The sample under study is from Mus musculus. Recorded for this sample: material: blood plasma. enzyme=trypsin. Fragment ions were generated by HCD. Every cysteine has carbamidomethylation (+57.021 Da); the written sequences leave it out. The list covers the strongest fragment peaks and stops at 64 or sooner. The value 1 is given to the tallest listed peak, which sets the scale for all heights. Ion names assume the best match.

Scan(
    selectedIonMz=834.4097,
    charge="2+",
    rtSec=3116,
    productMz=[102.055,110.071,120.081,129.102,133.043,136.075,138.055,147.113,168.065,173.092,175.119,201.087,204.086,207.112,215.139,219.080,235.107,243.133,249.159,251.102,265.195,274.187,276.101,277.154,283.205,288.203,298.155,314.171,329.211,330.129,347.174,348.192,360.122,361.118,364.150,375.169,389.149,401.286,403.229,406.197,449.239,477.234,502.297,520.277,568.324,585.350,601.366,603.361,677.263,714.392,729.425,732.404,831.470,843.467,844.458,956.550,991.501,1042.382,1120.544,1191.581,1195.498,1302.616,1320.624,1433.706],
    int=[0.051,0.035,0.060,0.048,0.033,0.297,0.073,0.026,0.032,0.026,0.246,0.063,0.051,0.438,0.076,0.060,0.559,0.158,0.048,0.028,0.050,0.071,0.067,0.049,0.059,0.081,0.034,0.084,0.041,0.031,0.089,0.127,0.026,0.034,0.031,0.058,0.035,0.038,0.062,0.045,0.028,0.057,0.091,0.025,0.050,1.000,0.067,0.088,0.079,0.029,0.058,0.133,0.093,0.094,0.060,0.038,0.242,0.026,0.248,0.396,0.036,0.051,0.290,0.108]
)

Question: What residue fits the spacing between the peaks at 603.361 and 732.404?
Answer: Observed difference: 129.043. Matching residue: glutamate (E). Residue mass: 129.043.

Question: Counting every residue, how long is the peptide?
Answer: Residue count: 13.

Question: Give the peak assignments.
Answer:
- y1, 175.119
- y2, 288.203
- y3, 401.286
- y4, 603.361
- y5, 732.404
- y6, 831.470
- y7, 991.501
- y8, 1120.544
- y9, 1191.581
- y10, 1320.624
- y11, 1433.706
- b2, 235.107
- b3, 348.192
- b4, 477.234
- y4-H2O, 585.350
- y5-H2O, 714.392
- y10-H2O, 1302.616
- a2, 207.112
- a4, 449.239
- internal-EA-CO, 173.092
- internal-EA, 201.087
- internal-LE-CO, 215.139
- internal-LE, 243.133
- internal-YL-CO, 249.159
- internal-YL, 277.154
- internal-LEA, 314.171
- internal-EAE, 330.129
- internal-AEC, 361.118
- internal-ECV, 389.149
- internal-YLE, 406.197
- immonium E, 102.055
- immonium C(cam), 133.043
- immonium Y, 136.075

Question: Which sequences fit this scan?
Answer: AYLEAECVEW(ox)LLR
Confidence in the match: probable

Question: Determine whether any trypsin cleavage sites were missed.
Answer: Count: 0.

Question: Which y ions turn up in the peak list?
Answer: y1, y2, y3, y4, y5, y6, y7, y8, y9, y10 and y11.